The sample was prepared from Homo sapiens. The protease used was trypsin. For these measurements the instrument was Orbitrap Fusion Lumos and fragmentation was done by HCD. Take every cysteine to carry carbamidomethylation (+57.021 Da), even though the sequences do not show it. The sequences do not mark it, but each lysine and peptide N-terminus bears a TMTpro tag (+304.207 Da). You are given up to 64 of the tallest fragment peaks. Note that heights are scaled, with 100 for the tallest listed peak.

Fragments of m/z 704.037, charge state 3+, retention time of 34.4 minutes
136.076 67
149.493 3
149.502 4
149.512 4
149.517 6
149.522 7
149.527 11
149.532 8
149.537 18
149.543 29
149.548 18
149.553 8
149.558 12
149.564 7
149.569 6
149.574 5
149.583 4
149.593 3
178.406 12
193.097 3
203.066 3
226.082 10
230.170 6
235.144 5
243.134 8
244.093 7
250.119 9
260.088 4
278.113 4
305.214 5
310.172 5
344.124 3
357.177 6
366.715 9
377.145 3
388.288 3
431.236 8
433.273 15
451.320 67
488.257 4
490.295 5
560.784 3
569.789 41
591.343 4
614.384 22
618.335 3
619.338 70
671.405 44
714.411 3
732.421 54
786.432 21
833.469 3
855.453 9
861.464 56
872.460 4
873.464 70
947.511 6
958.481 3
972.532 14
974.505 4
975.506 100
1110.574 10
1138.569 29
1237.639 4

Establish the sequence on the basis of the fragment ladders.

Taking the precursor at m/z 704.037 with its charge of 3+, we get a neutral mass of 2109.089 Da.

Take water plus a proton (19.018) as the start and read the y series from the C-terminus:
y1 451.320: +432.302 = K(+304.21)
y2 614.384: +163.064 = Y
y3 671.405: +57.021 = G
y4 786.432: +115.027 = D
y5 873.464: +87.032 = S
y6 972.532: +99.068 = V
Intact peptide (MH+) less the final y ion: 1137.56 = a gap (residues unknown)

Starting from a proton (1.007), the b series reads from the N-terminus:
b1 433.273: +432.266 = Q with the terminal +304.21
b2 490.295: +57.022 = G
b3 619.338: +129.043 = E
b4 732.421: +113.083 = L/I
b5 861.464: +129.043 = E
b6 975.506: +114.042 = N
b7 1138.569: +163.063 = Y
b8 1237.639: +99.070 = V

Matched to QGELENYVSDGYK, 2109.088 Da calc. These steps cannot tell L from I.

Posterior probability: 99%
Peak assignments: 451.320 y1, 614.384 y2, 671.405 y3, 786.432 y4, 873.464 y5, 972.532 y6, 433.273 b1, 490.295 b2, 619.338 b3, 732.421 b4, 861.464 b5, 975.506 b6, 1138.569 b7, 1237.639 b8, 855.453 y5-H2O, 714.411 b4-H2O, 958.481 b6-NH3, 591.343 a3, 833.469 a5, 947.511 a6, 1110.574 a7, 203.066 int(SD), 226.082 int(EN-H2O), 243.134 int(EL), 244.093 int(EN), 250.119 int(NY-CO), 260.088 int(SDG), 278.113 int(NY), 357.177 int(LEN), 136.076 imm(Y), 305.214 tag ion